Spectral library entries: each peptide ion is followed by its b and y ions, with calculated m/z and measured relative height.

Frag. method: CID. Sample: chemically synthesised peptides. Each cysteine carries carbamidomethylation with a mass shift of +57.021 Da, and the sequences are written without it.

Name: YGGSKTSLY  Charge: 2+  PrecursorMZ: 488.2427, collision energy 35
	182.081/45.0 <y1>
	221.092/13.0 <b2>
	278.114/3.0 <b3>
	295.165/7.0 <y2>
	349.690/1.0 <y6++>
	365.146/6.0 <b4>
	382.197/2.0 <y3>
	397.706/11.0 <b8++>
	406.711/6.0 <y8++>
	594.288/3.0 <b6>
	611.340/6.0 <y5>
	681.320/9.0 <b7>
	698.372/5.0 <y6>
	755.393/29.0 <y7>
	794.404/100.0 <b8>
	812.415/17.0 <y8>

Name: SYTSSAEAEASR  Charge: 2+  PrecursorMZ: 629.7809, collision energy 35
	251.103/22.0 <b2>
	262.151/15.0 <y2>
	333.188/31.0 <y3>
	352.150/22.0 <b3>
	439.182/5.0 <b4>
	454.209/2.0 <y9++>
	462.231/39.0 <y4>
	504.733/56.0 <y10++>
	526.214/11.0 <b5>
	533.268/58.0 <y5>
	586.265/5.0 <y11++>
	597.251/21.0 <b6>
	662.310/78.0 <y6>
	726.294/14.0 <b7>
	733.348/65.0 <y7>
	797.331/14.0 <b8>
	820.380/44.0 <y8>
	907.412/67.0 <y9>
	926.374/17.0 <b9>
	997.411/15.0 <b10>
	1008.459/100.0 <y10>
	1084.443/9.0 <b11>

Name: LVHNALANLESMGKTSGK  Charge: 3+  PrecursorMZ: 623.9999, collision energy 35
	260.658/3.0 <y5++>
	350.219/15.1 <b3>
	392.214/6.1 <y4>
	398.205/15.1 <y8++>
	417.235/6.1 <b8++>
	462.726/6.1 <y9++>
	464.262/9.1 <b4>
	473.777/9.1 <b9++>
	519.268/57.5 <y10++>
	520.309/6.1 <y5>
	535.299/12.1 <b5>
	538.298/9.1 <b10++>
	576.290/21.2 <y11++>
	577.330/21.2 <y6>
	581.814/9.1 <b11++>
	611.808/9.1 <y12++>
	648.383/12.1 <b6>
	668.350/15.1 <y13++>
	675.845/3.0 <b13++>
	703.869/30.3 <y14++>
	708.371/12.1 <y7>
	719.420/9.1 <b7>
	739.893/100.0 <b14++>
	760.891/48.5 <y15++>
	790.417/9.1 <b15++>
	795.403/33.3 <y8>
	829.420/78.8 <y16++>
	833.463/18.2 <b8>
	833.933/9.1 <b16++>
	862.443/6.1 <b17++>
	878.954/3.0 <y17++>
	924.445/12.1 <y9>
	946.547/6.1 <b9>
	1037.530/9.1 <y10>

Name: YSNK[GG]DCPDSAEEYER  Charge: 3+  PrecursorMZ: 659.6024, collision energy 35
	251.103/5.0 <b2>
	304.162/3.0 <y2>
	361.659/2.0 <b5++>
	365.146/1.0 <b3>
	398.677/1.0 <y6++>
	442.193/10.0 <y7++>
	467.225/19.0 <y3>
	490.201/3.0 <b7++>
	499.707/1.0 <y8++>
	548.233/100.0 <y9++>
	591.230/17.0 <b9++>
	596.267/31.0 <y4>
	607.283/11.0 <b4>
	626.749/13.0 <b10++>
	628.248/31.0 <y10++>
	685.762/7.0 <y11++>
	691.270/12.0 <b11++>
	722.310/15.0 <b5>
	725.310/46.0 <y5>
	755.791/10.0 <b12++>
	796.347/22.0 <y6>
	806.831/5.0 <y12++>
	837.323/4.0 <b13++>
	863.852/21.0 <y13++>
	882.341/39.0 <b6>
	883.379/38.0 <y7>
	901.844/2.0 <b14++>
	907.368/6.0 <y14++>
	998.406/5.0 <y8>
	1094.421/3.0 <b8>
	1095.459/15.0 <y9>
	1252.490/1.0 <b10>

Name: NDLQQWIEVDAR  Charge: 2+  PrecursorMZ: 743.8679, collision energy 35
	230.077/6.0 <b2>
	246.156/23.0 <y2>
	343.161/42.0 <b3>
	361.183/44.0 <y3>
	460.251/29.0 <y4>
	471.220/16.0 <b4>
	572.791/6.0 <y9++>
	589.294/100.0 <y5>
	599.278/28.0 <b5>
	629.333/27.0 <y10++>
	686.846/4.0 <y11++>
	702.378/76.0 <y6>
	785.358/33.0 <b6>
	888.457/79.0 <y7>
	898.442/40.0 <b7>
	1016.516/76.0 <y8>
	1027.484/16.0 <b8>
	1126.553/33.0 <b9>
	1144.575/46.0 <y9>
	1241.580/11.0 <b10>
	1257.659/6.0 <y10>
	1312.617/4.0 <b11>

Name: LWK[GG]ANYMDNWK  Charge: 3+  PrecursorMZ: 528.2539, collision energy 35
	271.658/1.0 <b3++>
	281.635/1.0 <y4++>
	300.171/32.0 <b2>
	307.176/2.0 <b4++>
	333.192/4.0 <y2>
	347.155/16.0 <y5++>
	364.198/5.0 <b5++>
	428.687/26.0 <y6++>
	445.730/28.0 <b6++>
	447.235/12.0 <y3>
	485.708/11.0 <y7++>
	511.250/18.0 <b7++>
	521.227/2.0 <y8++>
	542.309/8.0 <b3>
	562.262/93.0 <y4>
	568.763/6.0 <b8++>
	613.346/16.0 <b4>
	625.785/4.0 <b9++>
	642.296/100.0 <y9++>
	693.302/85.0 <y5>
	718.824/3.0 <b10++>
	727.389/19.0 <b5>
	735.335/49.0 <y10++>
	856.366/19.0 <y6>
	890.452/8.0 <b6>
	970.409/3.0 <y7>

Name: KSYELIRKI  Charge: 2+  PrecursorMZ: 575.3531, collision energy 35
	216.134/4.5 <b2>
	260.197/4.5 <y2>
	321.737/4.5 <y5++>
	367.708/2.3 <b6++>
	379.198/6.8 <b3>
	416.298/11.4 <y3>
	445.758/54.5 <b7++>
	467.790/15.9 <y7++>
	508.240/6.8 <b4>
	509.806/84.1 <b8++>
	511.306/100.0 <y8++>
	529.382/20.5 <y4>
	642.466/15.9 <y5>
	734.408/4.5 <b6>
	771.509/11.4 <y6>
	890.509/20.5 <b7>
	934.572/20.5 <y7>
	1021.604/34.1 <y8>

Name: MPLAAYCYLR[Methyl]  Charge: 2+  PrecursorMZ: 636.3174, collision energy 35
	189.135/3.0 <y1>
	229.101/3.0 <b2>
	302.219/4.0 <y2>
	342.185/40.0 <b3>
	394.692/2.0 <y5++>
	413.222/22.0 <b4>
	430.210/3.0 <y6++>
	465.282/11.0 <y3>
	484.259/22.0 <b5>
	522.271/12.0 <y8++>
	570.797/98.0 <y9++>
	625.313/37.0 <y4>
	647.322/5.0 <b6>
	788.376/85.0 <y5>
	807.353/4.0 <b7>
	859.413/100.0 <y6>
	930.450/75.0 <y7>
	970.416/3.0 <b8>
	1043.534/30.0 <y8>
	1083.500/6.0 <b9>
	1140.587/13.0 <y9>

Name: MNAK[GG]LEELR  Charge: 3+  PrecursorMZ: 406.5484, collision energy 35
	175.119/15.0 <y1>
	209.126/1.0 <y3++>
	246.091/19.0 <b2>
	273.648/5.0 <y4++>
	280.136/34.0 <b4++>
	288.203/26.0 <y2>
	317.128/15.0 <b3>
	330.190/32.0 <y5++>
	336.679/45.0 <b5++>
	401.200/4.0 <b6++>
	417.246/69.0 <y3>
	451.259/14.0 <y6++>
	465.721/9.0 <b7++>
	486.777/73.0 <y7++>
	522.263/4.0 <b8++>
	543.799/100.0 <y8++>
	546.288/70.0 <y4>
	559.266/20.0 <b4>
	659.372/27.0 <y5>
	672.350/10.0 <b5>
	801.392/1.0 <b6>

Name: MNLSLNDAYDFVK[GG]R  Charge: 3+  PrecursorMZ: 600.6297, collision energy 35
	175.119/2.0 <y1>
	246.091/21.0 <b2>
	258.666/1.0 <y3++>
	332.200/7.0 <y4++>
	359.175/10.0 <b3>
	389.714/9.0 <y5++>
	417.257/14.0 <y2>
	446.207/5.0 <b4>
	471.246/13.0 <y6++>
	506.764/7.0 <y7++>
	516.325/14.0 <y3>
	559.291/8.0 <b5>
	564.278/7.0 <y8++>
	621.299/17.0 <y9++>
	663.394/12.0 <y4>
	673.334/2.0 <b6>
	677.841/45.0 <y10++>
	721.357/100.0 <y11++>
	777.899/70.0 <y12++>
	778.421/86.0 <y5>
	788.361/7.0 <b7>
	813.385/5.0 <b13++>
	834.921/55.0 <y13++>
	859.398/8.0 <b8>
	941.484/8.0 <y6>
	1012.521/2.0 <y7>
	1022.461/1.0 <b9>
	1137.488/5.0 <b10>

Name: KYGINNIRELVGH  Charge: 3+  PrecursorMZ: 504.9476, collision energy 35
	156.077/11.2 <y1>
	213.098/11.2 <y2>
	292.166/2.2 <b2>
	312.167/3.4 <y3>
	412.243/1.1 <y7++>
	425.251/2.2 <y4>
	462.271/2.2 <b4>
	469.264/2.2 <y8++>
	480.275/2.2 <b8++>
	526.286/9.0 <y9++>
	544.796/2.2 <b9++>
	554.293/1.1 <y5>
	582.828/4.5 <y10++>
	601.338/4.5 <b10++>
	611.339/40.5 <y11++>
	650.872/13.5 <b11++>
	679.383/40.5 <b12++>
	690.357/1.1 <b6>
	692.870/100.0 <y12++>
	710.394/3.4 <y6>